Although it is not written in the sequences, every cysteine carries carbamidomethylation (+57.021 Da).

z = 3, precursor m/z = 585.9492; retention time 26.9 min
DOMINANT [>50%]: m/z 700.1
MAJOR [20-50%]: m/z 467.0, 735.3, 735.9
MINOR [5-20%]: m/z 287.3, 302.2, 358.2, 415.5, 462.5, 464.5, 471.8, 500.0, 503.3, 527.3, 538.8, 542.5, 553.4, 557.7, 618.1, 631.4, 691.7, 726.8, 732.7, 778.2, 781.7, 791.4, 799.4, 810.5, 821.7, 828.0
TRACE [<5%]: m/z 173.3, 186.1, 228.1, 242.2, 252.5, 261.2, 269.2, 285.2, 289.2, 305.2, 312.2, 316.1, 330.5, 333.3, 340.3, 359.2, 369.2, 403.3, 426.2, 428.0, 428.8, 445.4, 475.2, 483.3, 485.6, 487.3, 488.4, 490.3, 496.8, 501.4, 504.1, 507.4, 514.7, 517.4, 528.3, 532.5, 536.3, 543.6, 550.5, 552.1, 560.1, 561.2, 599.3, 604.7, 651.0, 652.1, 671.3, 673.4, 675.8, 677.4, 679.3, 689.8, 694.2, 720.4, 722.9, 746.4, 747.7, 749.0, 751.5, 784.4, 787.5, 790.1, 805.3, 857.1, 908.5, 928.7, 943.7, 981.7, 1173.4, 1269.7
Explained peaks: no ion series assigned
Proposed sequence: none found

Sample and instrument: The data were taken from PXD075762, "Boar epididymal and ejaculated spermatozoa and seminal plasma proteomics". The sample was sourced from Sus scrofa domesticus. Sample conditions: strain: Pietrain; material: ejaculated spermatozoa; health: mature fertile; fraction: gel band 18; extract: SDS extraction, SDS-PAGE in-gel tryptic digest. Digestion protease: trypsin. MS2 spectra: CID, acquired on LTQ Orbitrap Velos. Fragment tolerance: 0.5 m/z.